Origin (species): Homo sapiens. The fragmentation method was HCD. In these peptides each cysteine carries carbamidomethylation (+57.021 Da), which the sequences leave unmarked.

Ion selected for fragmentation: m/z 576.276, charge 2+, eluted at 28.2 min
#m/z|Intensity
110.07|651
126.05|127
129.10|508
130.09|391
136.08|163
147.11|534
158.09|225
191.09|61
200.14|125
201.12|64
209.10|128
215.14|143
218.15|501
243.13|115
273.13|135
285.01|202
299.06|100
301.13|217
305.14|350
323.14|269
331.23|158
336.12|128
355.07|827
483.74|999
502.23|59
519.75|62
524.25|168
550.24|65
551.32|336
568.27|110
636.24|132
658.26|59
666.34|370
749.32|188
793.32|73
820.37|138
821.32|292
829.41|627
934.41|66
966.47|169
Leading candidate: NAHYDGYLAK
Match probability: 0.99
Alternatives: none
PTMs: none
Chemical formula: C52H74N14O16
Calculated monoisotopic mass: 1150.5407 Da
Intensity explained: 75%
Bonds covered: 8 of 9
Protein match: Peptidyl-prolyl cis-trans isomerase FKBP7 (FKBP7, Q9Y680)
Organism: Homo sapiens
Precursor neutral mass: 1150.537 Da
Order not fixed by the main ion series: N1-A2
Peak annotations:
* 110.07 = immonium H
* 129.10 = y_1-H2O
* 130.09 = y_1-NH3
* 136.08 = immonium Y
* 147.11 = y_1
* 158.09 = a_2
* 200.14 = y_2-H2O
* 201.12 = y_2-NH3
* 209.10 = internal-AH
* 218.15 = y_2
* 273.13 = internal-HY-CO
* 301.13 = internal-HY
* 305.14 = b_3-H2O
* 323.14 = b_3
* 331.23 = y_3
* 336.12 = internal-YDG
* 483.74 = y_8^2
* 551.32 = y_5
* 658.26 = b_6
* 666.34 = y_6
* 793.32 = a_7
* 821.32 = b_7
* 829.41 = y_7
* 934.41 = b_8
* 966.47 = y_8